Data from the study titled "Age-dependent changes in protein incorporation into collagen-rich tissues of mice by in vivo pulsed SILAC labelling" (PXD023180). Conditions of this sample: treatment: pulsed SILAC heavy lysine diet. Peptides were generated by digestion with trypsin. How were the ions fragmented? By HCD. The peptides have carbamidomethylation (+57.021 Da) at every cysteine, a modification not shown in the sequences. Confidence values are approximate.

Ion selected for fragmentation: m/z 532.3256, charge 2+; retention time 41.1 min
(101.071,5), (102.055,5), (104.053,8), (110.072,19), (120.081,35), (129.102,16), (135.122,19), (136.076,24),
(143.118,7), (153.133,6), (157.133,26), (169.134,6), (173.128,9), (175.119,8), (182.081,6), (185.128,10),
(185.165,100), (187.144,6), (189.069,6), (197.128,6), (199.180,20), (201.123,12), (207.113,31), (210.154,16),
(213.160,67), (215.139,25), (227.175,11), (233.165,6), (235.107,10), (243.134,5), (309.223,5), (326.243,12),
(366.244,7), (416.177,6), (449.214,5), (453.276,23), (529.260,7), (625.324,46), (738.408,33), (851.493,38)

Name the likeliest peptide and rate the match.
VIILGDSGVGK[Label:13C(6)]
Confidence: 0.99

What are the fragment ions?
{"y1": 153.133, "y2": 210.154, "y3": 309.223, "y4": 366.244, "y5": 453.276, "y7": 625.324, "y8": 738.408, "y9": 851.493, "b2": 213.160, "b3": 326.243, "y1-H2O": 135.122, "a2": 185.165, "II-CO internal": 199.180, "II internal": 227.175}

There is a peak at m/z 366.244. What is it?
Ion: y4. m/z: 366.244. Corresponds to the last 4 residues (GVGK), charge 1+.

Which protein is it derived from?
Ras-related protein Rab-7a (Rab7a, P51150), residues 11 to 21.